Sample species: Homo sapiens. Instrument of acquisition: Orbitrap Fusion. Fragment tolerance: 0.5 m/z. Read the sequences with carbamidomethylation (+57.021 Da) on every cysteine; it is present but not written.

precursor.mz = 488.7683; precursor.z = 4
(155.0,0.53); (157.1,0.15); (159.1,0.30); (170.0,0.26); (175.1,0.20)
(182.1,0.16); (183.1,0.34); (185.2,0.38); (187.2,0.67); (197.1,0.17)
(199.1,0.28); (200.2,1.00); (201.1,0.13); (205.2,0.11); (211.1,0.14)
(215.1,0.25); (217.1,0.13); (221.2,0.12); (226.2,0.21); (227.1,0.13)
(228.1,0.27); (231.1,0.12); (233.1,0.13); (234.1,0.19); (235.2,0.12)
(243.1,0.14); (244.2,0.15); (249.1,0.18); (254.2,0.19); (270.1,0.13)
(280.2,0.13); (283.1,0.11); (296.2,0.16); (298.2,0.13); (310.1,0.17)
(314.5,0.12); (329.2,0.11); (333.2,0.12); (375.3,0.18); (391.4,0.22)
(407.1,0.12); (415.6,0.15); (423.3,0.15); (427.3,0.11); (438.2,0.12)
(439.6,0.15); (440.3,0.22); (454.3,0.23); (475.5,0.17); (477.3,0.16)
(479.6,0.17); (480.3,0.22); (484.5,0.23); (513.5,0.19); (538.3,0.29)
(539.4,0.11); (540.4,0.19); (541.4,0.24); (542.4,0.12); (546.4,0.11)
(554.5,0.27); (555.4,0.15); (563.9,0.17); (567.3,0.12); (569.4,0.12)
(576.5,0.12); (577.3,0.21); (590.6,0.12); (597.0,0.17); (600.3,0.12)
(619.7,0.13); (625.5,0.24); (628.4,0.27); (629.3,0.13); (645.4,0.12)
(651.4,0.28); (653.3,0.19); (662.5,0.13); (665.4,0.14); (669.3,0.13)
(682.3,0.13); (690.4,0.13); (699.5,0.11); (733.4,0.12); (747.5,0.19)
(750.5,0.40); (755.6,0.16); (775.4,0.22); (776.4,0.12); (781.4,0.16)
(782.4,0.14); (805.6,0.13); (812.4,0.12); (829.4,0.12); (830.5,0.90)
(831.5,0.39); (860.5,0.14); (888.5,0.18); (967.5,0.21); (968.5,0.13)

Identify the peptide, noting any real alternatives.
NITLNFGPQHPAAHGVLR[+10.0083]
Reliability: high

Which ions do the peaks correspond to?
ion	m/z
y1 +R[+10.0083]	185.2
y2 +L	298.2
y4 +GV	454.3
y6 +AH	662.5
y7 +A	733.4
y8 +P	830.5
y11++ +PQH	597.0
y12++ +G	625.5
b2 +NI	228.1
b3 +T	329.2
a2	200.2
y15++ or y8-H2O	812.4
y8 M+1	831.5

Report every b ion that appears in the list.
b2 and b3.

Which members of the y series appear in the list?
y1, y2, y4, y6, y7, y8, y11 and y12.